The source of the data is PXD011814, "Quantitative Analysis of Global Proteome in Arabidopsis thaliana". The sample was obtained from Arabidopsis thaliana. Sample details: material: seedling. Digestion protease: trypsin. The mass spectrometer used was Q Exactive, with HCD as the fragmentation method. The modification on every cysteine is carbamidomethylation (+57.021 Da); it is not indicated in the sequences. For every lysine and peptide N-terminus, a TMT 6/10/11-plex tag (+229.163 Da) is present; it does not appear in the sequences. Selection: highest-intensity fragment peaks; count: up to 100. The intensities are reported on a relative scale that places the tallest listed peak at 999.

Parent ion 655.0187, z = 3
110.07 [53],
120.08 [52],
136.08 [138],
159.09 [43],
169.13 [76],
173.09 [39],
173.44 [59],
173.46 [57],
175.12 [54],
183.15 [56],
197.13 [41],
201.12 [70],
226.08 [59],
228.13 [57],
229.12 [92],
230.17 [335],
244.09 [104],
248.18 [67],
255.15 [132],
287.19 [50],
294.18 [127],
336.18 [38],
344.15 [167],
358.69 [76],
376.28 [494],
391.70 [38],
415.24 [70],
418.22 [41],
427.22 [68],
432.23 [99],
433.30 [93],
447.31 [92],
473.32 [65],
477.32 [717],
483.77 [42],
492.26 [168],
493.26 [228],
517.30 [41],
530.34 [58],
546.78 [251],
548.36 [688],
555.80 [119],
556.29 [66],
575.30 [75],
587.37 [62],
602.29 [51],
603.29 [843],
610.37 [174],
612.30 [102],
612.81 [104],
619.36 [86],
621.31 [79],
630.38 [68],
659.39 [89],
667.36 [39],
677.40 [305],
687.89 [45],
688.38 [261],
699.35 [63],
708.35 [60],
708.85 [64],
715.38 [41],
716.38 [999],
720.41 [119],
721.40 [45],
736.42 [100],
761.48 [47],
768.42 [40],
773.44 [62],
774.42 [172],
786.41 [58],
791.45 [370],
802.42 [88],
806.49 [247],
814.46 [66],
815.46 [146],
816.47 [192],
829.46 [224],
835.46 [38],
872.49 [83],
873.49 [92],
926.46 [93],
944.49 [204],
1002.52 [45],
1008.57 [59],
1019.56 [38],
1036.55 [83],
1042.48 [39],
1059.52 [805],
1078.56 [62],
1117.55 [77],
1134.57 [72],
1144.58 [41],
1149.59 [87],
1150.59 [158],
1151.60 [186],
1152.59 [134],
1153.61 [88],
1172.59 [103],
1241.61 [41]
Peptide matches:
* SDGNILDDLNEATK (99%)
Modifications: only the fixed ones; Elemental formula: C77[13C]8H141N19[15N]2O31; Matched intensity: 56%; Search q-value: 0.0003; From protein: Protein COLD-REGULATED 15B, chloroplastic (COR15B, Q9SIN5); Organism: Arabidopsis thaliana
Labelled peaks: internal-AT at 173.09, internal-LD-CO at 201.12, internal-NE-H2O at 226.08, internal-NI at 228.13, internal-LD at 229.12, cleaved tag at 230.17, internal-NE at 244.09, internal-LDD at 344.15, y1 at 376.28, b2 at 432.23, y2 at 477.32, y3-H2O at 530.34, y3 at 548.36, a4 at 575.30, b4 at 603.29, y4-H2O at 659.39, y4 at 677.40, a5 at 688.38, b5-NH3 at 699.35, b5 at 716.38, y5-H2O at 773.44, y5-NH3 at 774.42, y5 at 791.45, b6 at 829.46, b7 at 944.49, y7 at 1019.56, b8-NH3 at 1042.48, b8 at 1059.52, y8-NH3 at 1117.55, y8 at 1134.57